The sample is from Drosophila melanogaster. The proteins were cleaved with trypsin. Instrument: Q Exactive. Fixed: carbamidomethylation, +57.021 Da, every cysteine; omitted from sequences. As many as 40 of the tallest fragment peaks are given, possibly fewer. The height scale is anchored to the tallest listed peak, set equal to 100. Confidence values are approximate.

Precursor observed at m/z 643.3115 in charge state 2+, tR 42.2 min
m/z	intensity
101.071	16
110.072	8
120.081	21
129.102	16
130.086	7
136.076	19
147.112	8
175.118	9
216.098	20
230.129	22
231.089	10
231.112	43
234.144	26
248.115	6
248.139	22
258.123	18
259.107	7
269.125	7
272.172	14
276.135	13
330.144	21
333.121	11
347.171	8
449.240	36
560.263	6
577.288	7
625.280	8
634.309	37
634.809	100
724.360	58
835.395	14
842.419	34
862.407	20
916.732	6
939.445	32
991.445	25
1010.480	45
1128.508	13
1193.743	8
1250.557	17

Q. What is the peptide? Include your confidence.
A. QFASQFQSQSK (0.99)

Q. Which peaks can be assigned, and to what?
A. 147.112 (y1 +K), 234.144 (y2 +S), 449.240 (y4 +SQ), 577.288 (y5 +Q), 724.360 (y6 +F), 939.445 (y8 +SQ), 1010.480 (y9 +A), 276.135 (b2 +QF), 347.171 (b3 +A), 129.102 (y1-H2O), 130.086 (y1-NH3), 560.263 (y5-NH3), 835.395 (y7-NH3), 258.123 (b2-H2O), 259.107 (b2-NH3), 330.144 (b3-NH3), 101.071 (a1), 248.139 (a2), 634.309 (precursor-H2O^2), 634.809 (precursor-NH3^2), 216.098 (internal SQ), 120.081 (imm. F)

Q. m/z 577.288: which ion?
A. Peak m/z 577.288 -> y5: the last 5 residues (QSQSK), charge 1+.

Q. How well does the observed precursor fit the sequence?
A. The calculated value is m/z 643.3122, and the resulting error is -1.1 ppm.

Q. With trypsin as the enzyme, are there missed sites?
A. It has none.

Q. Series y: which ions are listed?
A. y1, y2, y4, y5, y6, y8 and y9.